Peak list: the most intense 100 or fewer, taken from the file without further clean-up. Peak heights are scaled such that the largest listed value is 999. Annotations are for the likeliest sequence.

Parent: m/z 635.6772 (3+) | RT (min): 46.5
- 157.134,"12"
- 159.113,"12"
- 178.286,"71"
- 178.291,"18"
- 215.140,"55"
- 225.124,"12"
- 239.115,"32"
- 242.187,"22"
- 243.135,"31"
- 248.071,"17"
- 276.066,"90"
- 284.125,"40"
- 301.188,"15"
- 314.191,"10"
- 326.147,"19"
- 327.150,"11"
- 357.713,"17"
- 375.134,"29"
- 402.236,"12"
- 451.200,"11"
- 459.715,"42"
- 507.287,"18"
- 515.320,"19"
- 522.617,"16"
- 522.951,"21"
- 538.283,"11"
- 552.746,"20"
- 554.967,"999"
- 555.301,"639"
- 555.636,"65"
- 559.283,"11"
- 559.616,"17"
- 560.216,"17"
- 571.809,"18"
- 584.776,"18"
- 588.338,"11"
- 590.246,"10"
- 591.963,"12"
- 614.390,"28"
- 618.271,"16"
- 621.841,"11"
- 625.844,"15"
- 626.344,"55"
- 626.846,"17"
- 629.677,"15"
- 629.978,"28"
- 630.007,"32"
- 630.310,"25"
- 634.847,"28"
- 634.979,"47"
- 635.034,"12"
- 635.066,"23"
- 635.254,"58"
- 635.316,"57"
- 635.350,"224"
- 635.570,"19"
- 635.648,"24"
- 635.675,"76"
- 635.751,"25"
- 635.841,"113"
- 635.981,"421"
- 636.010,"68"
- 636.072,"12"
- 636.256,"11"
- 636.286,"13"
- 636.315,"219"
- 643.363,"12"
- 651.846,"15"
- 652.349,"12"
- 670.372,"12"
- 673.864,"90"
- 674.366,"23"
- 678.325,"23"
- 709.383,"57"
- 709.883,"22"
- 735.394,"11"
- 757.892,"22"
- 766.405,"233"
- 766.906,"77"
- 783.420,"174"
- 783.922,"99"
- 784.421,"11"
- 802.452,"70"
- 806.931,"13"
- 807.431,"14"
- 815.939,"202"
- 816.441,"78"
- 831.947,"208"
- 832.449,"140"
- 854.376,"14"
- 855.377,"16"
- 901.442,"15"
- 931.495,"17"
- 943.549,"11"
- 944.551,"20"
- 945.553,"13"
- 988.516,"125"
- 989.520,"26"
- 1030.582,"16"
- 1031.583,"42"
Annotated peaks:
  588.338 y5
  670.372 y13 2+
  783.420 y15 2+ +PE
  522.617 y15 3+
  831.947 y16 2+ +P
  554.967 y16 3+
  243.135 b2 +EL
  225.124 b2-H2O
  215.140 a2
  629.677 parent-H2O 3+
  630.007 parent-NH3 3+
  635.675 parent 3+
  522.951 y15 3+ isotope
  555.301 y16 3+ isotope
  555.636 y16 3+ 2nd isotope
  783.922 y15 2+ isotope
  784.421 y15 2+ 2nd isotope
  832.449 y16 2+ isotope
Interpretation: ELPPEERPAAGAVINE[+14.0157]AK
Est. probability: 30%

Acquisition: The sample was sourced from Escherichia coli. Recorded for this sample: fraction: peptide SEC fraction 9. Proteolytic enzyme: trypsin. The fragmentation method was HCD, and the measurements were made on Orbitrap Fusion Lumos.